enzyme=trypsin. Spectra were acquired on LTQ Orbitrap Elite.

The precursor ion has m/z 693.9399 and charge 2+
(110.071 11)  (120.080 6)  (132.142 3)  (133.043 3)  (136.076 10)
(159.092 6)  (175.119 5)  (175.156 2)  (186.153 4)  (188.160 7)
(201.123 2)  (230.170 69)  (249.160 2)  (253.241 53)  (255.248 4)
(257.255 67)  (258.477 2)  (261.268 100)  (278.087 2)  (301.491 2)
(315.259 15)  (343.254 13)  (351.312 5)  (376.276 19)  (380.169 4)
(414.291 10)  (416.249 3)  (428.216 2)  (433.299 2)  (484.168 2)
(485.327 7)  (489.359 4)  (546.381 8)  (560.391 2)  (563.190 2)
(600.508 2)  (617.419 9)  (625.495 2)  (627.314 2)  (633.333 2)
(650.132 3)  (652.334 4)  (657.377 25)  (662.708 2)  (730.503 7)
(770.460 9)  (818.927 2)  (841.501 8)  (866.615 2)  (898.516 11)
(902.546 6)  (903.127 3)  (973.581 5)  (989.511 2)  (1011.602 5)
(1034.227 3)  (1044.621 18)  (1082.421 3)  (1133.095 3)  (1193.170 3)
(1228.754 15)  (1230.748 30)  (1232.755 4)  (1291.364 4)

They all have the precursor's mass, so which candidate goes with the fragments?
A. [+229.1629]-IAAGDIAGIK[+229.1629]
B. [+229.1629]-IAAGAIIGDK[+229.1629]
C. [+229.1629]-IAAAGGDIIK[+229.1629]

Best fit: A
Matched b and y ions stand at 16 for A, 8 for B and 10 for C.

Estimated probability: 99%
Assigned peaks: 230.170 tag ion, 657.377 b5, 376.276 y1, 1044.621 y9, 315.259 a1, 343.254 b1, 898.516 b8, 414.291 b2, 617.419 y4, 770.460 b6, 546.381 y3, 841.501 b7, 485.327 b3, 730.503 y5, 902.546 y7, 1011.602 b9, 973.581 y8, 489.359 y2